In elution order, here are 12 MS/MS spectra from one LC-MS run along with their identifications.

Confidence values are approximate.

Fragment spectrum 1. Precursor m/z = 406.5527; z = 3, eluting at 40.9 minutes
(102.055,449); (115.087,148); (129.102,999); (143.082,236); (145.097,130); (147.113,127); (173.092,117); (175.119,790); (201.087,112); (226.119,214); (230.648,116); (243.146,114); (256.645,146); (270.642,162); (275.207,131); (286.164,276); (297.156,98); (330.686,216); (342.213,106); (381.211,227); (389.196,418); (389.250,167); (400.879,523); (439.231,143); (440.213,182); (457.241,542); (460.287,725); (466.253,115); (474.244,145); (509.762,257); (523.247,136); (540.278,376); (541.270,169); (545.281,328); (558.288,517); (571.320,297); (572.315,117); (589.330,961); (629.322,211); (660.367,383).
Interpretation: KAAADTAEANKK - highly likely
Annotation:
(102.055,449) <Imm-E>; (115.087,148) <int AA-CO>; (129.102,999) <y1-H2O>; (143.082,236) <int AA>; (145.097,130) <int TA-CO>; (147.113,127) <y1>; (173.092,117) <int TA>; (175.119,790) <none>; (201.087,112) <int AE>; (226.119,214) <none>; (230.648,116) <y4 2+>; (243.146,114) <int NK>; (256.645,146) <none>; (270.642,162) <b6-H2O 2+>; (275.207,131) <y2>; (286.164,276) <y5-H2O 2+>; (297.156,98) <none>; (330.686,216) <y6 2+>; (342.213,106) <b4>; (381.211,227) <y7 2+>; (389.196,418) <none>; (389.250,167) <y3>; (400.879,523) <parent-NH3 3+>; (439.231,143) <b5-H2O>; (440.213,182) <b5-NH3>; (457.241,542) <b5>; (460.287,725) <y4>; (466.253,115) <none>; (474.244,145) <y9 2+>; (509.762,257) <y10 2+>; (523.247,136) <none>; (540.278,376) <b6-H2O>; (541.270,169) <none>; (545.281,328) <y11 2+>; (558.288,517) <b6>; (571.320,297) <y5-H2O>; (572.315,117) <none>; (589.330,961) <y5>; (629.322,211) <b7>; (660.367,383) <y6>.

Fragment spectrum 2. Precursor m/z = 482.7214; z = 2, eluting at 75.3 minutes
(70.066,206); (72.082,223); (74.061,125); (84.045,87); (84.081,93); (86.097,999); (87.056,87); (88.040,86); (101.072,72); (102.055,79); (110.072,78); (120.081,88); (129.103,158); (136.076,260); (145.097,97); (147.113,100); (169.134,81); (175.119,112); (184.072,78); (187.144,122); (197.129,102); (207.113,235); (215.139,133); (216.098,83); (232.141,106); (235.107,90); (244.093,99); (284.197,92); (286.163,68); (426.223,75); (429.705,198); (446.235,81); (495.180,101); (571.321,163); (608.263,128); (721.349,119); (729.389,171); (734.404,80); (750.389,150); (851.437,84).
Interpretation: NELLC[+57.0215]C[+57.0215]R - highly likely
Annotation:
(70.066,206) <none>; (72.082,223) <none>; (74.061,125) <none>; (84.045,87) <Imm-E-H2O>; (84.081,93) <none>; (86.097,999) <Imm-L/I>; (87.056,87) <a1>; (88.040,86) <none>; (101.072,72) <none>; (102.055,79) <Imm-E>; (110.072,78) <none>; (120.081,88) <none>; (129.103,158) <none>; (136.076,260) <none>; (145.097,97) <none>; (147.113,100) <none>; (169.134,81) <none>; (175.119,112) <y1>; (184.072,78) <none>; (187.144,122) <none>; (197.129,102) <none>; (207.113,235) <none>; (215.139,133) <none>; (216.098,83) <a2>; (232.141,106) <none>; (235.107,90) <none>; (244.093,99) <b2>; (284.197,92) <none>; (286.163,68) <none>; (426.223,75) <none>; (429.705,198) <none>; (446.235,81) <none>; (495.180,101) <y3>; (571.321,163) <none>; (608.263,128) <y4>; (721.349,119) <y5>; (729.389,171) <none>; (734.404,80) <none>; (750.389,150) <none>; (851.437,84) <none>.

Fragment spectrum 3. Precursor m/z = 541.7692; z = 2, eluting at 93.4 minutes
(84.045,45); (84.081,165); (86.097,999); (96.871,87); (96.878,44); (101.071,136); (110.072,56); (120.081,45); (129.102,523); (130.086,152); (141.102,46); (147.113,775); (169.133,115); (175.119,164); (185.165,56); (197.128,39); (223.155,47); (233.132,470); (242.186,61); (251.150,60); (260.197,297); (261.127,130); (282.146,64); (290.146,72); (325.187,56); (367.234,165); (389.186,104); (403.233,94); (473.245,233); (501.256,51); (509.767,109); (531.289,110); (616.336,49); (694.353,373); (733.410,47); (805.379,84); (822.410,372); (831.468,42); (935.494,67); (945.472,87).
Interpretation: M[+15.9949]LQYQIDR - almost certain
Annotation:
(84.045,45) <Imm-Q-NH3>; (84.081,165) <none>; (86.097,999) <Imm-L/I>; (96.871,87) <none>; (96.878,44) <none>; (101.071,136) <Imm-Q>; (110.072,56) <none>; (120.081,45) <none>; (129.102,523) <none>; (130.086,152) <none>; (141.102,46) <none>; (147.113,775) <none>; (169.133,115) <none>; (175.119,164) <y1>; (185.165,56) <none>; (197.128,39) <b2-CH4SO>; (223.155,47) <none>; (233.132,470) <a2>; (242.186,61) <none>; (251.150,60) <none>; (260.197,297) <none>; (261.127,130) <b2>; (282.146,64) <none>; (290.146,72) <y2>; (325.187,56) <b3-CH4SO>; (367.234,165) <none>; (389.186,104) <b3>; (403.233,94) <y3>; (473.245,233) <none>; (501.256,51) <none>; (509.767,109) <parent-CH4SO 2+>; (531.289,110) <y4>; (616.336,49) <none>; (694.353,373) <y5>; (733.410,47) <none>; (805.379,84) <y6-NH3>; (822.410,372) <y6>; (831.468,42) <none>; (935.494,67) <y7>; (945.472,87) <none>.

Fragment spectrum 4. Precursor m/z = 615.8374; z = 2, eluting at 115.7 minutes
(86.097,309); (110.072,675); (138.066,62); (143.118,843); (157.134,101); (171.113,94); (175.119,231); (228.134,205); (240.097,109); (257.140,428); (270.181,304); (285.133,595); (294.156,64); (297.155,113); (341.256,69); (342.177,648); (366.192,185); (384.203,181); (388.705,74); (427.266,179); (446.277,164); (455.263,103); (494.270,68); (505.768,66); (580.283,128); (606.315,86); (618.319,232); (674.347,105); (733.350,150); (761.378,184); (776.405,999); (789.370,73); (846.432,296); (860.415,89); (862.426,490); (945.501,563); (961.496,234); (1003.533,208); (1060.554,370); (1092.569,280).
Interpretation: LGVVTSELEQR - almost certain
Annotation:
(86.097,309) <Imm-L/I>; (110.072,675) <none>; (138.066,62) <none>; (143.118,843) <a2>; (157.134,101) <none>; (171.113,94) <b2>; (175.119,231) <y1>; (228.134,205) <none>; (240.097,109) <none>; (257.140,428) <none>; (270.181,304) <b3>; (285.133,595) <none>; (294.156,64) <none>; (297.155,113) <none>; (341.256,69) <none>; (342.177,648) <none>; (366.192,185) <none>; (384.203,181) <none>; (388.705,74) <none>; (427.266,179) <none>; (446.277,164) <none>; (455.263,103) <none>; (494.270,68) <none>; (505.768,66) <none>; (580.283,128) <none>; (606.315,86) <none>; (618.319,232) <none>; (674.347,105) <y5>; (733.350,150) <none>; (761.378,184) <y6>; (776.405,999) <none>; (789.370,73) <none>; (846.432,296) <none>; (860.415,89) <none>; (862.426,490) <y7>; (945.501,563) <none>; (961.496,234) <y8>; (1003.533,208) <none>; (1060.554,370) <y9>; (1092.569,280) <none>.
Apparently also in the isolation window: HFVLDGDASLR [z=2] - 285.133 (b2), 384.203 (b3), 618.319 (y6), 733.350 (y7), 846.432 (y8), 945.501 (y9), 1092.569 (y10)

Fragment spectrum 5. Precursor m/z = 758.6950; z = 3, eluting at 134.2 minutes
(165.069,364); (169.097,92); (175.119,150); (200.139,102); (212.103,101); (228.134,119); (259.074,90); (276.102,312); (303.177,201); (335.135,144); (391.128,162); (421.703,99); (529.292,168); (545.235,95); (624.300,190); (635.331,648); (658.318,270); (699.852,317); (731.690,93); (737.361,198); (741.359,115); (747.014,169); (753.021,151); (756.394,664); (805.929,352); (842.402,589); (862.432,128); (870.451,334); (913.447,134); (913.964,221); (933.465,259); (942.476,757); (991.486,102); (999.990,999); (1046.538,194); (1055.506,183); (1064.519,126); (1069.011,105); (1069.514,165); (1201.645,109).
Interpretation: M[+15.9949]QDGSEVLEPDENRLLEQR - almost certain
Annotation:
(165.069,364) <none>; (169.097,92) <none>; (175.119,150) <y1>; (200.139,102) <none>; (212.103,101) <b2-CH4SO>; (228.134,119) <none>; (259.074,90) <b2-NH3>; (276.102,312) <b2>; (303.177,201) <y2>; (335.135,144) <none>; (391.128,162) <b3>; (421.703,99) <none>; (529.292,168) <y8 2+>; (545.235,95) <none>; (624.300,190) <none>; (635.331,648) <y10 2+>; (658.318,270) <none>; (699.852,317) <y11 2+>; (731.690,93) <none>; (737.361,198) <parent-CH4SO 3+>; (741.359,115) <none>; (747.014,169) <none>; (753.021,151) <parent-NH3 3+>; (756.394,664) <y12 2+>; (805.929,352) <y13 2+>; (842.402,589) <none>; (862.432,128) <none>; (870.451,334) <y14 2+>; (913.447,134) <none>; (913.964,221) <y15 2+>; (933.465,259) <y16-H2O 2+>; (942.476,757) <y16 2+>; (991.486,102) <y17-NH3 2+>; (999.990,999) <y17 2+>; (1046.538,194) <none>; (1055.506,183) <y18-NH3 2+>; (1064.519,126) <none>; (1069.011,105) <none>; (1069.514,165) <none>; (1201.645,109) <none>.

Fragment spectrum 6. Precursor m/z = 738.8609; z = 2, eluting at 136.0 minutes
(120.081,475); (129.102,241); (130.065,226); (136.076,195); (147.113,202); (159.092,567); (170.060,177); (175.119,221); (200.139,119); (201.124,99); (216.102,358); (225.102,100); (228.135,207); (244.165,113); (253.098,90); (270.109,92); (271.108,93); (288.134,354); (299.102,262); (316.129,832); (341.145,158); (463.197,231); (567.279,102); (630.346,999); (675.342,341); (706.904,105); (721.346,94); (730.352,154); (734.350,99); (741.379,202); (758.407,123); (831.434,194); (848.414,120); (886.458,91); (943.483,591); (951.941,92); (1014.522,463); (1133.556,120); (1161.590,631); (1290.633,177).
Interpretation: WEFAGQQPGSLEK - almost certain
Annotation:
(120.081,475) <Imm-F>; (129.102,241) <y1-H2O>; (130.065,226) <none>; (136.076,195) <none>; (147.113,202) <y1>; (159.092,567) <Imm-W>; (170.060,177) <none>; (175.119,221) <none>; (200.139,119) <none>; (201.124,99) <int SL>; (216.102,358) <none>; (225.102,100) <none>; (228.135,207) <none>; (244.165,113) <none>; (253.098,90) <none>; (270.109,92) <none>; (271.108,93) <none>; (288.134,354) <a2>; (299.102,262) <none>; (316.129,832) <b2>; (341.145,158) <none>; (463.197,231) <b3>; (567.279,102) <none>; (630.346,999) <y6>; (675.342,341) <none>; (706.904,105) <none>; (721.346,94) <none>; (730.352,154) <parent-NH3 2+>; (734.350,99) <none>; (741.379,202) <y7-NH3>; (758.407,123) <y7>; (831.434,194) <none>; (848.414,120) <none>; (886.458,91) <y8>; (943.483,591) <y9>; (951.941,92) <none>; (1014.522,463) <y10>; (1133.556,120) <none>; (1161.590,631) <y11>; (1290.633,177) <y12>.

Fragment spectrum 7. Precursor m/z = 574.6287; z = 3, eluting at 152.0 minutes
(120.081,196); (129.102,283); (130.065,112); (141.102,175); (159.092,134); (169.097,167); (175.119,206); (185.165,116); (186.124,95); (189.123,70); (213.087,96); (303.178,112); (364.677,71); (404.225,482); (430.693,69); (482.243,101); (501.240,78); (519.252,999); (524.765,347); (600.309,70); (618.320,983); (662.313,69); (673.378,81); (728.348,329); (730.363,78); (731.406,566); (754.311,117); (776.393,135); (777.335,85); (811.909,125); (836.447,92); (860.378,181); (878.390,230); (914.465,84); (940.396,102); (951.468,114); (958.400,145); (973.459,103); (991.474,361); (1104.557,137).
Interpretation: AKEEGFDTLLVDTAGR - almost certain
Annotation:
(120.081,196) <Imm-F>; (129.102,283) <none>; (130.065,112) <none>; (141.102,175) <none>; (159.092,134) <none>; (169.097,167) <none>; (175.119,206) <y1>; (185.165,116) <none>; (186.124,95) <none>; (189.123,70) <none>; (213.087,96) <none>; (303.178,112) <y3>; (364.677,71) <none>; (404.225,482) <y4>; (430.693,69) <b8-H2O 2+>; (482.243,101) <none>; (501.240,78) <y5-H2O>; (519.252,999) <y5>; (524.765,347) <none>; (600.309,70) <y6-H2O>; (618.320,983) <y6>; (662.313,69) <b6>; (673.378,81) <none>; (728.348,329) <none>; (730.363,78) <none>; (731.406,566) <y7>; (754.311,117) <none>; (776.393,135) <none>; (777.335,85) <b7>; (811.909,125) <none>; (836.447,92) <none>; (860.378,181) <b8-H2O>; (878.390,230) <b8>; (914.465,84) <none>; (940.396,102) <none>; (951.468,114) <none>; (958.400,145) <none>; (973.459,103) <b9-H2O>; (991.474,361) <b9>; (1104.557,137) <b10>.

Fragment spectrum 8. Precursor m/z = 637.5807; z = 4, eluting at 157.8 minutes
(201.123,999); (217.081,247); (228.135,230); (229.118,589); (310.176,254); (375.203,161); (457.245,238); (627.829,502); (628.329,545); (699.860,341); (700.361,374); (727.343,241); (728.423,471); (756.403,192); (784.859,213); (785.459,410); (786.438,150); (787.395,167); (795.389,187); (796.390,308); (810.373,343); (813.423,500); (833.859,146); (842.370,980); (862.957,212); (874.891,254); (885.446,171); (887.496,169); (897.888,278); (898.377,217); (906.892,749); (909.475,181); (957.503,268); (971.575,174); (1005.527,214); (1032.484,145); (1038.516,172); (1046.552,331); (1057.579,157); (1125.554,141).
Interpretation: AVGFYGDLVNINAYHQPGVEAGKK - highly likely
Annotation:
(201.123,999) <none>; (217.081,247) <none>; (228.135,230) <b3>; (229.118,589) <none>; (310.176,254) <none>; (375.203,161) <b4>; (457.245,238) <none>; (627.829,502) <none>; (628.329,545) <none>; (699.860,341) <y13 2+>; (700.361,374) <y13 2+ isotope>; (727.343,241) <none>; (728.423,471) <none>; (756.403,192) <y14 2+>; (784.859,213) <none>; (785.459,410) <y8>; (786.438,150) <none>; (787.395,167) <none>; (795.389,187) <none>; (796.390,308) <none>; (810.373,343) <none>; (813.423,500) <y15 2+>; (833.859,146) <none>; (842.370,980) <none>; (862.957,212) <y16 2+>; (874.891,254) <none>; (885.446,171) <none>; (887.496,169) <none>; (897.888,278) <none>; (898.377,217) <none>; (906.892,749) <none>; (909.475,181) <none>; (957.503,268) <none>; (971.575,174) <none>; (1005.527,214) <y19 2+>; (1032.484,145) <none>; (1038.516,172) <none>; (1046.552,331) <none>; (1057.579,157) <none>; (1125.554,141) <none>.

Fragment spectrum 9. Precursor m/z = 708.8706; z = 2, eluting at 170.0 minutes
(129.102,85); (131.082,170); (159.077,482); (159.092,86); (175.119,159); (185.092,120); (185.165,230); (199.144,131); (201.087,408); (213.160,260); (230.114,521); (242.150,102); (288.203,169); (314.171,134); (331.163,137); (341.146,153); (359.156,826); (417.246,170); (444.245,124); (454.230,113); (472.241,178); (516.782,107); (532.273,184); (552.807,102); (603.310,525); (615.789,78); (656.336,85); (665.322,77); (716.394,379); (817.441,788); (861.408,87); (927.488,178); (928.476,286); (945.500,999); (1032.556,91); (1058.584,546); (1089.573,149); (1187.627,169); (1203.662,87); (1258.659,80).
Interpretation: SAAEIQTLADELR - almost certain
Annotation:
(129.102,85) <none>; (131.082,170) <a2>; (159.077,482) <b2>; (159.092,86) <none>; (175.119,159) <y1>; (185.092,120) <none>; (185.165,230) <none>; (199.144,131) <none>; (201.087,408) <int AE>; (213.160,260) <none>; (230.114,521) <b3>; (242.150,102) <int IQ>; (288.203,169) <y2>; (314.171,134) <int AEI>; (331.163,137) <a4>; (341.146,153) <b4-H2O>; (359.156,826) <b4>; (417.246,170) <y3>; (444.245,124) <a5>; (454.230,113) <b5-H2O>; (472.241,178) <b5>; (516.782,107) <none>; (532.273,184) <y4>; (552.807,102) <none>; (603.310,525) <y5>; (615.789,78) <none>; (656.336,85) <none>; (665.322,77) <none>; (716.394,379) <y6>; (817.441,788) <y7>; (861.408,87) <none>; (927.488,178) <y8-H2O>; (928.476,286) <y8-NH3>; (945.500,999) <y8>; (1032.556,91) <none>; (1058.584,546) <y9>; (1089.573,149) <none>; (1187.627,169) <y10>; (1203.662,87) <none>; (1258.659,80) <y11>.

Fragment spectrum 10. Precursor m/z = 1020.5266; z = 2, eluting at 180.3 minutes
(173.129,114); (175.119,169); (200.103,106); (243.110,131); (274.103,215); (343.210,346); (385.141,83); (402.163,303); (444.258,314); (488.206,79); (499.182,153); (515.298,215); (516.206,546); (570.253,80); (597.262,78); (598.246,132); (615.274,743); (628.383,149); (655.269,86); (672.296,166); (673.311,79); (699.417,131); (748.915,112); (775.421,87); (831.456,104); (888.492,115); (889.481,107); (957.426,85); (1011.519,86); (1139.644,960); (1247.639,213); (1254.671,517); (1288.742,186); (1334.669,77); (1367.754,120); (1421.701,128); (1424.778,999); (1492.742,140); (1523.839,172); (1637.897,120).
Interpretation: LYSAIASSPILSNTFNEGR - highly likely
Annotation:
(173.129,114) <none>; (175.119,169) <y1>; (200.103,106) <none>; (243.110,131) <none>; (274.103,215) <none>; (343.210,346) <none>; (385.141,83) <none>; (402.163,303) <none>; (444.258,314) <none>; (488.206,79) <none>; (499.182,153) <none>; (515.298,215) <none>; (516.206,546) <none>; (570.253,80) <none>; (597.262,78) <none>; (598.246,132) <none>; (615.274,743) <none>; (628.383,149) <none>; (655.269,86) <none>; (672.296,166) <none>; (673.311,79) <none>; (699.417,131) <none>; (748.915,112) <none>; (775.421,87) <none>; (831.456,104) <none>; (888.492,115) <none>; (889.481,107) <none>; (957.426,85) <none>; (1011.519,86) <parent-H2O 2+>; (1139.644,960) <none>; (1247.639,213) <y11>; (1254.671,517) <none>; (1288.742,186) <none>; (1334.669,77) <y12>; (1367.754,120) <none>; (1421.701,128) <y13>; (1424.778,999) <none>; (1492.742,140) <y14>; (1523.839,172) <none>; (1637.897,120) <none>.

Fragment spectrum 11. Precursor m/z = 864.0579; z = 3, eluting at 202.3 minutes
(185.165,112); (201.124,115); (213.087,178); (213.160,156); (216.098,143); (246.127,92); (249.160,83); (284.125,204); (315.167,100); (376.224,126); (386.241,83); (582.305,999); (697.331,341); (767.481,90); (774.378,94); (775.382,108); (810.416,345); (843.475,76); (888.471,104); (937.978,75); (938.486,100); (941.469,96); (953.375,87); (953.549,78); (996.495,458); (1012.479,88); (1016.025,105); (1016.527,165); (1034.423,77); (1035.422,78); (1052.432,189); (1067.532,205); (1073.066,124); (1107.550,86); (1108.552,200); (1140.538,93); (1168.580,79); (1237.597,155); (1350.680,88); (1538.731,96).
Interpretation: SINASDM[+15.9949]AM[+15.9949]VPDASTAWIDPFYR - highly likely
Annotation:
(185.165,112) <none>; (201.124,115) <b2>; (213.087,178) <int PD>; (213.160,156) <none>; (216.098,143) <none>; (246.127,92) <none>; (249.160,83) <none>; (284.125,204) <int PDA>; (315.167,100) <b3>; (376.224,126) <none>; (386.241,83) <none>; (582.305,999) <y4>; (697.331,341) <y5>; (767.481,90) <none>; (774.378,94) <none>; (775.382,108) <none>; (810.416,345) <y6>; (843.475,76) <none>; (888.471,104) <none>; (937.978,75) <none>; (938.486,100) <none>; (941.469,96) <none>; (953.375,87) <b9>; (953.549,78) <none>; (996.495,458) <y7>; (1012.479,88) <none>; (1016.025,105) <none>; (1016.527,165) <none>; (1034.423,77) <b10-H2O>; (1035.422,78) <b10-NH3>; (1052.432,189) <b10>; (1067.532,205) <y8>; (1073.066,124) <none>; (1107.550,86) <none>; (1108.552,200) <none>; (1140.538,93) <none>; (1168.580,79) <y9>; (1237.597,155) <y10-H2O>; (1350.680,88) <none>; (1538.731,96) <y13>.

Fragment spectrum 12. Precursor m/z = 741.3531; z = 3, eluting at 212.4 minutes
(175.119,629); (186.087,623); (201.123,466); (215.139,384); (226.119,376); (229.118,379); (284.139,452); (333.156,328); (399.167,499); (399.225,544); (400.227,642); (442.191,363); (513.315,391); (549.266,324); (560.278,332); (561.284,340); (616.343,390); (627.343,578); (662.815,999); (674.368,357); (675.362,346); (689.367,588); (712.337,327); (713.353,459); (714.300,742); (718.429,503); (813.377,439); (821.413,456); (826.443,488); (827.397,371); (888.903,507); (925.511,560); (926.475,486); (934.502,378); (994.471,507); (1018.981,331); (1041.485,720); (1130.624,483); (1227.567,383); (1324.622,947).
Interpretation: QGAAEADALAPWDITYWSEK - almost certain
Annotation:
(175.119,629) <none>; (186.087,623) <b2>; (201.123,466) <none>; (215.139,384) <none>; (226.119,376) <none>; (229.118,379) <none>; (284.139,452) <none>; (333.156,328) <none>; (399.167,499) <int PWD>; (399.225,544) <none>; (400.227,642) <none>; (442.191,363) <none>; (513.315,391) <none>; (549.266,324) <y4>; (560.278,332) <none>; (561.284,340) <none>; (616.343,390) <none>; (627.343,578) <none>; (662.815,999) <y10 2+>; (674.368,357) <none>; (675.362,346) <none>; (689.367,588) <none>; (712.337,327) <y5>; (713.353,459) <none>; (714.300,742) <b8>; (718.429,503) <none>; (813.377,439) <y6>; (821.413,456) <none>; (826.443,488) <none>; (827.397,371) <b9>; (888.903,507) <none>; (925.511,560) <none>; (926.475,486) <none>; (934.502,378) <none>; (994.471,507) <none>; (1018.981,331) <y18 2+>; (1041.485,720) <y8>; (1130.624,483) <none>; (1227.567,383) <y9>; (1324.622,947) <y10>.

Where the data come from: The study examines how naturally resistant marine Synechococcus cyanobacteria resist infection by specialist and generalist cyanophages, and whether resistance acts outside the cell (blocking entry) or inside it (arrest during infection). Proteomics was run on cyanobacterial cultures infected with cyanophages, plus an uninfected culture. Experimental condition: organism: Synechococcus; treatment: cyanophage infection. Digestion was done with trypsin. How were the spectra acquired? On Q Exactive, using HCD.